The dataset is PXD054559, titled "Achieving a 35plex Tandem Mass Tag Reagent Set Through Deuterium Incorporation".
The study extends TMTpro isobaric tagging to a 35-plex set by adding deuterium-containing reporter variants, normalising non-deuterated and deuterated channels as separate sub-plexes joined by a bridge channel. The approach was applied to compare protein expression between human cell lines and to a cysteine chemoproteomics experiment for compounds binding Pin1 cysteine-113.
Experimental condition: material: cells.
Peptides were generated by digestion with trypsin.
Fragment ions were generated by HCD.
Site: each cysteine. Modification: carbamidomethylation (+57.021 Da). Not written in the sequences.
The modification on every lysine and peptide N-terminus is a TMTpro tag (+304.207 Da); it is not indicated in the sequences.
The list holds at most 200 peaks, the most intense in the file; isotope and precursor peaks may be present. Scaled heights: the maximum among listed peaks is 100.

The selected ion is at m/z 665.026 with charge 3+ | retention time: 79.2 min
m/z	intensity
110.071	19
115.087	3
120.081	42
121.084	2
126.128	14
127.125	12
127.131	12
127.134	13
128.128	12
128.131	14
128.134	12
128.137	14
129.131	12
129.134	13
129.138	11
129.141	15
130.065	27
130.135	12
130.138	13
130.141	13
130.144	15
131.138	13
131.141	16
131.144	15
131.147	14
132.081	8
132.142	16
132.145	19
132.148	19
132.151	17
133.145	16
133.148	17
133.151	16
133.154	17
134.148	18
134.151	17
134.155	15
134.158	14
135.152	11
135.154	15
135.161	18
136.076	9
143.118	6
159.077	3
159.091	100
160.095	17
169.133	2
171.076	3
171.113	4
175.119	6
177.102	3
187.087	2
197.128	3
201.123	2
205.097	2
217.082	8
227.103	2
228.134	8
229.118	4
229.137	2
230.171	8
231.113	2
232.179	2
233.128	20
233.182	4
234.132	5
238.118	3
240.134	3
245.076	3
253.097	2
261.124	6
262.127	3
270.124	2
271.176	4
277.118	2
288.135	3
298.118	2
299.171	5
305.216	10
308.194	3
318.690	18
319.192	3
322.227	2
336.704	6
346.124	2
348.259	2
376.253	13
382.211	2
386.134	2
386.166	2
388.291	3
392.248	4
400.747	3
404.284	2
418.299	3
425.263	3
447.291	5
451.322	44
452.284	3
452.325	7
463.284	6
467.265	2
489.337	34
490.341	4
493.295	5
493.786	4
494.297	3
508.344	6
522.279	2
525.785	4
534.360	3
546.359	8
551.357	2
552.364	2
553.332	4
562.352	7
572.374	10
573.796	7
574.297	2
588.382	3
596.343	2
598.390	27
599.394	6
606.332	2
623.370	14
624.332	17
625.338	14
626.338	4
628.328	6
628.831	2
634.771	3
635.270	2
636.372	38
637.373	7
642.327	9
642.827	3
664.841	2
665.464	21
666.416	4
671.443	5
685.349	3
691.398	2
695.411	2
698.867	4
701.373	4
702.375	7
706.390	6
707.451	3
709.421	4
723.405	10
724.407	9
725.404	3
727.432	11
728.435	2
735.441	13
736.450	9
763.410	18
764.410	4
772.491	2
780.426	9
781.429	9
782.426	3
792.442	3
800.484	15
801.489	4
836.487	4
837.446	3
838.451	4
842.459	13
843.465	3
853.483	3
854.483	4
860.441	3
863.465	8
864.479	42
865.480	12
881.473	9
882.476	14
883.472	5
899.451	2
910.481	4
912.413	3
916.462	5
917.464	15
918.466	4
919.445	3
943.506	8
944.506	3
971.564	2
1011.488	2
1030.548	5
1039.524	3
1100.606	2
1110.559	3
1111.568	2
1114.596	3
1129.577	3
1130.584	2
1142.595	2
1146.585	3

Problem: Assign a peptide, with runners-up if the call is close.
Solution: ALM[Oxidation]VEWTDEFK, 0.99

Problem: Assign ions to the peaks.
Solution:
mz,ion
120.081,Imm-F
121.084,Imm-F isotope
126.128,reporter ion
127.125,reporter ion
127.131,reporter ion
127.134,reporter ion
128.128,reporter ion
128.131,reporter ion
128.134,reporter ion
128.137,reporter ion
129.131,reporter ion
129.134,reporter ion
129.138,reporter ion
129.141,reporter ion
130.135,reporter ion
130.138,reporter ion
130.141,reporter ion
130.144,reporter ion
131.138,reporter ion
131.141,reporter ion
131.144,reporter ion
131.147,reporter ion
132.142,reporter ion
132.145,reporter ion
132.148,reporter ion
132.151,reporter ion
133.145,reporter ion
133.148,reporter ion
133.151,reporter ion
133.154,reporter ion
134.148,reporter ion
134.151,reporter ion
134.155,reporter ion
134.158,reporter ion
135.152,reporter ion
135.154,reporter ion
135.161,reporter ion
159.091,Imm-W
160.095,Imm-W isotope
201.123,internal VE-CO
217.082,internal TD
229.118,internal VE
245.076,internal DE
270.124,internal WT-H2O
277.118,internal EF
288.135,internal WT
305.216,tag ion
346.124,internal TDE
348.259,a1+
376.253,b1+
451.322,y1+
452.325,y1+ isotope
489.337,b2+
490.341,b2+ isotope
572.374,b3-CH4SO+
598.390,y2+
599.394,y2+ isotope
636.372,b3+
637.373,b3+ isotope
671.443,b4-CH4SO+
709.421,y3-H2O+
727.432,y3+
728.435,y3+ isotope
735.441,b4+
736.450,b4+ isotope
800.484,b5-CH4SO+
801.489,b5-CH4SO+ isotope
836.487,a5+
842.459,y4+
843.465,y4+ isotope
864.479,b5+
865.480,b5+ isotope
943.506,y5+
944.506,y5+ isotope
1129.577,y6+
1130.584,y6+ isotope

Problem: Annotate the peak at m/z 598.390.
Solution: m/z 598.390 corresponds to y2+, i.e. the last 2 residues (FK), charge 1+.

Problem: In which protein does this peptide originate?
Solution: Signal transducing adapter molecule 1 (STAM, Q92783), residues 110 to 120.

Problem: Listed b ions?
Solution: b1, b2, b3, b4 and b5.

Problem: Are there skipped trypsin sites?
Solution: Missed sites: 0.